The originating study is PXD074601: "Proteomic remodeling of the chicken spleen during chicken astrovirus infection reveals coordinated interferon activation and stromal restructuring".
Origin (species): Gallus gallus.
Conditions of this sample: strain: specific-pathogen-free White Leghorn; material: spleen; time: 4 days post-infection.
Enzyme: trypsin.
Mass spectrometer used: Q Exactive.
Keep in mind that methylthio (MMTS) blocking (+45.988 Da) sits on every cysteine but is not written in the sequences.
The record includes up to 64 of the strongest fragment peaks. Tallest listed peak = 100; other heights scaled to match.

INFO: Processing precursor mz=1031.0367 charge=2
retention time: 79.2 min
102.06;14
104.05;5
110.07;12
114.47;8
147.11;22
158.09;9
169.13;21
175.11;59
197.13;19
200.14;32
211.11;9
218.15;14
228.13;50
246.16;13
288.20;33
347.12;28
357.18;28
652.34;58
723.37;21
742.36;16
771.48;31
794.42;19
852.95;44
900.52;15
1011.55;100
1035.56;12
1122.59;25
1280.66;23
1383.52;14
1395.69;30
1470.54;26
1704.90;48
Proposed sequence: NLEPVLDSASIQAAPEHAAK 0.99
Modified residues: none
Calculated mass: 2060.0538 Da
Error: +2.4 ppm
Cleavages seen: 10 of 19
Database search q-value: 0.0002
Precursor neutral mass: 2060.059 Da
Order not fixed by the main ion series: N1-L2, P4-L6, S8-A9, I11-Q12, P15-A18, A19-K20
Interpreted peaks: 218.15 is y2, 652.34 is y6, 723.37 is y7, 794.42 is y8, 1035.56 is y10, 1122.59 is y11, 1280.66 is y13, 1395.69 is y14, 1704.90 is y17, 852.95 is y17^2, 228.13 is b2, 357.18 is b3, 211.11 is b2-NH3, 200.14 is a2, 169.13 is int. PV-CO, 197.13 is int. PV, 102.06 is imm. E, 110.07 is imm. H